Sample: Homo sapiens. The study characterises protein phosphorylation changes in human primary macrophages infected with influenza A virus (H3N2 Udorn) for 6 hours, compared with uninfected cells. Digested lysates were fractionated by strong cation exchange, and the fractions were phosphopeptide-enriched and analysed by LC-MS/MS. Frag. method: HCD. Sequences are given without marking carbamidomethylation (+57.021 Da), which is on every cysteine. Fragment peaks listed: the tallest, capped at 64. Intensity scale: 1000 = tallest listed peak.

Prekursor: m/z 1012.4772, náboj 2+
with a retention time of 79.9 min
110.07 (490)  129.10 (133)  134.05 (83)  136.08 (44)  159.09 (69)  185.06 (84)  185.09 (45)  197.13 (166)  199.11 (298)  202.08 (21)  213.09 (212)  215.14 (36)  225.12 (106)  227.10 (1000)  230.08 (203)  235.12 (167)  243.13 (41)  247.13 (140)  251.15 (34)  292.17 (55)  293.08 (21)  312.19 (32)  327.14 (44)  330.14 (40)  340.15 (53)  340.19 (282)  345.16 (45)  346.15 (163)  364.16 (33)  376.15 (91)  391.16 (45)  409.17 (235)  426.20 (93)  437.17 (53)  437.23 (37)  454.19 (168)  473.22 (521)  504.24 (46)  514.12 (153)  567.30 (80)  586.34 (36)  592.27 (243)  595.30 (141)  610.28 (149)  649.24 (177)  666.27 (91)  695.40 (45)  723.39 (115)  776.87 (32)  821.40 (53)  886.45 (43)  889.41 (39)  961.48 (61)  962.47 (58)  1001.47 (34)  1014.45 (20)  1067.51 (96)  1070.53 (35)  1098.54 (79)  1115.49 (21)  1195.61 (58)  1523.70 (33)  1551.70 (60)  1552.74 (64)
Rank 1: [-17.0265]-QIDNPDYKGTWIHPEID (99%)
Mass error: +3.7 ppm
Share of listed intensity explained: 49%
Order taken from the database: Q1-I2, P5-D6, W11-I12, P14-E15
Fragment annotation: 134.05 y1, 247.13 y2, 473.22 y4, 610.28 y5, 1067.51 y9, 1195.61 y10, 225.12 b2, 340.15 b3, 454.19 b4, 666.27 b6, 1014.45 b9, 1115.49 b10, 889.41 b15 2+, 592.27 y5-H2O, 1552.74 y13-H2O, 776.87 y13-H2O 2+, 437.17 b4-NH3, 649.24 b6-NH3, 197.13 a2, 426.20 a4, 340.19 internal PEI, 345.16 internal GTW, 346.15 internal HPE-H2O, 364.16 internal HPE, 376.15 internal PDY, 437.23 internal WIH, 504.24 internal PDYK, 110.07 Imm-H, 136.08 Imm-Y, 159.09 Imm-W